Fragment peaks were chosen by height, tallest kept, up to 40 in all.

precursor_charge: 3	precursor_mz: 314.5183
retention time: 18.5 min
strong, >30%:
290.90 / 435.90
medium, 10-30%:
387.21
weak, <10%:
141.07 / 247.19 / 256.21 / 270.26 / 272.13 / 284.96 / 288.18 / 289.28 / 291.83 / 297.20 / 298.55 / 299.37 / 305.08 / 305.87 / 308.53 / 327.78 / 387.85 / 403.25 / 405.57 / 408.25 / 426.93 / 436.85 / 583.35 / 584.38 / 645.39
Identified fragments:
288.18: y2 +LR
403.25: y3 +D
387.21: y6^2 +KLE
435.90: y7^2 +P
290.90: y7^3
327.78: b6^2
426.93: y7-H2O^2
308.53: prec-H2O^3
Top hit: APKLEDLR (99%)
PTMs: none | Elemental formula: C41H72N12O13 | Monoisotopic mass: 940.5342 Da | Mass error: -1.2 ppm | Share of listed intensity explained: 82% | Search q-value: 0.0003 | Protein: Sulfite reductase [NADPH] flavoprotein alpha-component (cysJ, O32214) | Taxon: Bacillus subtilis | Precursor neutral mass: 940.533 Da

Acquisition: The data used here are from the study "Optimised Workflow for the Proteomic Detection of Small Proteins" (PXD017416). Organism(s): Bacillus subtilis subsp. subtilis str. 168. Sample details: strain: 168 trp+; material: cells (intracellular proteins); extract: Arg-C digest; method: LTQ Orbitrap Elite, CID. Ions fragmented via CID. Fragment m/z values are accurate only to about 0.5.